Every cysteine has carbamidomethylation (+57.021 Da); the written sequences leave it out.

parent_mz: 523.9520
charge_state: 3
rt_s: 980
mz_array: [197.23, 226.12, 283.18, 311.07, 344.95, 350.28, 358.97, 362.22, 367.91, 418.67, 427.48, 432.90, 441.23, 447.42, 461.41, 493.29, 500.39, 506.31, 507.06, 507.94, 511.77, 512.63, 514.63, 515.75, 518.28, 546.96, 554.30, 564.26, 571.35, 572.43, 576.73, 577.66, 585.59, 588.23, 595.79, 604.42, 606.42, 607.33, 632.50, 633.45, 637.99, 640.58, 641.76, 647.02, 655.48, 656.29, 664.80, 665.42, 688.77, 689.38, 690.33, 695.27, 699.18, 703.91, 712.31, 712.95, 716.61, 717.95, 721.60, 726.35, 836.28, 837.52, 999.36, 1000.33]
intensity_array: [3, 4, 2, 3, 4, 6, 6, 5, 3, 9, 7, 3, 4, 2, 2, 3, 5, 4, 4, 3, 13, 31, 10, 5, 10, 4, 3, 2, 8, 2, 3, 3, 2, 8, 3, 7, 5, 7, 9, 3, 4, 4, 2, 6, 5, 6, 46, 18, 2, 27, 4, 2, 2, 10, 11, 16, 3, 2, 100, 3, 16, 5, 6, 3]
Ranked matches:
* KLSNKYFGGNVTNK (very high, 99%)
Precursor mass error: +2.0 ppm | Share of listed intensity explained: 52% | Cleavages seen: 8 of 13 | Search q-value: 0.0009 | Protein's organism: Lactiplantibacillus plantarum | Observed mass: 1568.834 Da | Order not fixed by the main ion series: S3-N4, G9-V11, T12-K14
Ions assigned: 362.22 -> y3+, 418.67 -> y8++, 441.23 -> b7++, 500.39 -> y9++, 518.28 -> precursor-H2O+++, 564.26 -> y10++, 571.35 -> b5+, 572.43 -> b5+ 13C, 632.50 -> y6+, 633.45 -> y6+ 13C, 664.80 -> y12++, 689.38 -> y7+, 690.33 -> y7+ 13C, 712.31 -> b13++ or y13-H2O++, 721.60 -> y13++, 836.28 -> y8+, 999.36 -> y9+, 1000.33 -> y9+ 13C

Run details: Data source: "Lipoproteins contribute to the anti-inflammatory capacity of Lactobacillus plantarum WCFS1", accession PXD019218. Sample from Lactiplantibacillus plantarum WCFS1. Lactobacillus plantarum WCFS1 wild type and its lgt (prolipoprotein diacylglyceryl transferase) deletion mutant were compared by proteomics of culture supernatant proteins. The aim was to see how loss of lipoprotein acylation changes the secreted proteins, including release of lipoproteins. Culture supernatant proteins TCA-precipitated, SDS-PAGE, five gel slices per sample, in-gel trypsin digestion, C18 cleanup, nanoLC (EASY-nLC) on LTQ Orbitrap XL, label-free quantitation. Experimental condition: strain: WCFS1; material: culture supernatant proteins; medium: chemically defined medium; extract: TCA precipitation, SDS-PAGE gel slices; genotype: lgt deletion mutant; fraction: gel slice 5. The sample was digested using trypsin. The experiment used CID for fragmentation. Low-resolution MS/MS; allow 0.5 m/z on fragment masses.